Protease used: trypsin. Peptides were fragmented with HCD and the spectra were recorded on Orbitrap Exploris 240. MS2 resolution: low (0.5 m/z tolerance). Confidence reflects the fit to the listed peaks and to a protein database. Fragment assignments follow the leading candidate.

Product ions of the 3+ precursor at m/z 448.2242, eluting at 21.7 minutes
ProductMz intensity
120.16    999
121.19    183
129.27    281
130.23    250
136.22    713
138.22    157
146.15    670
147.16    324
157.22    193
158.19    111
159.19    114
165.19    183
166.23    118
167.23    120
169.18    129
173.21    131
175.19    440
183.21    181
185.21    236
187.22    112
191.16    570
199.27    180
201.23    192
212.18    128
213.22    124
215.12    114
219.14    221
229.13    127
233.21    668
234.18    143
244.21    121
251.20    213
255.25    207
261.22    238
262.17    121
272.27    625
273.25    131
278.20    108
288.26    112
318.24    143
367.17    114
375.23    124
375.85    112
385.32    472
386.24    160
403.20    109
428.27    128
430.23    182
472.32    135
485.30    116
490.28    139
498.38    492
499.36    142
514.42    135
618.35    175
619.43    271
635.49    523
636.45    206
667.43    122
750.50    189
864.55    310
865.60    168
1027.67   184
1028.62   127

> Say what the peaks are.
Y immonium = 136.22, y_1-H2O = 157.22, y_1 = 175.19, a_2 = 191.16, b_2 = 219.14, y_6^3 = 251.20, y_2-NH3 = 255.25, y_2 = 272.27, a_3 or b_5-H2O^2 = 288.26, y_5^2 = 318.24, y_6^2 or y_9^3 = 375.85, y_3 = 385.32, y_3+i = 386.24, y_4 = 498.38, y_4+i = 499.36, y_8^2 = 514.42, y_5 = 635.49, y_5+i = 636.45, y_6 = 750.50, y_7 = 864.55, y_7+i = 865.60, y_8 = 1027.67, y_8+i = 1028.62

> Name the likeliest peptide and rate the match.
MSPYNDHLLPR
How sure: high

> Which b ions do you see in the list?
b2.

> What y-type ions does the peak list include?
y1, y2, y3, y4, y5, y6, y7 and y8.

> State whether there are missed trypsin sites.
It has none.